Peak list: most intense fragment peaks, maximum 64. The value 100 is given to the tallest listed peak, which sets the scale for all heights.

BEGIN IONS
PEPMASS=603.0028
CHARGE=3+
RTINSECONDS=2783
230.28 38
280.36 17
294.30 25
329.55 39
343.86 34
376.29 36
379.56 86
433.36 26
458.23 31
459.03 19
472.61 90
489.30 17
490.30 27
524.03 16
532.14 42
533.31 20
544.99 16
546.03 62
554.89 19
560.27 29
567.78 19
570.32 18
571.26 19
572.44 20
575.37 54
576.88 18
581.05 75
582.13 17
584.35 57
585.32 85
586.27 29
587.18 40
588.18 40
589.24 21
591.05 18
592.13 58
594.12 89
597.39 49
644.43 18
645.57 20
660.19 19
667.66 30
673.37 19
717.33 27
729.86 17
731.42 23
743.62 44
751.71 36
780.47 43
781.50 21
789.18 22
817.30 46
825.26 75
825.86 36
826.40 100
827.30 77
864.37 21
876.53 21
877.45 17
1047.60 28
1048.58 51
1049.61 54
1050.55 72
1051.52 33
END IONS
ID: (tmt)-K(tmt)VAWFDQQNGR
Estimated confidence: 99%
Lower-ranked matches: nothing close
Protein match: H1.10 linker histone (H1f10, A0A991ENW0); Location: 126-136; Organism: Mus musculus; Measured neutral mass: 1805.987 Da; Order not fixed by the main ion series: D6-Q7, N9-G10
Matched peaks:
294.30,b1++
343.86,b2++
379.56,b3++
472.61,b4++
546.03,b5++
597.39,prec-H2O+++
667.66,b7++
717.33,y6
731.42,b8++
817.30,b10++
864.37,y7
1050.55,y8
1051.52,y8 iso1

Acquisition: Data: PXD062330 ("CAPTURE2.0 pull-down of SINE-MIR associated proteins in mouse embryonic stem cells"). The sample was sourced from Mus musculus. Sample details: strain: embryonic stem cells; material: cells; extract: CAPTURE2.0 biotin pull-down (biotinylated dCas9 with MIR-targeting sgRNAs). The proteins underwent trypsin digestion. Precursors were fragmented using CID; instrument: Orbitrap Eclipse. Fragments were measured at unit resolution, so match them within 0.5 m/z.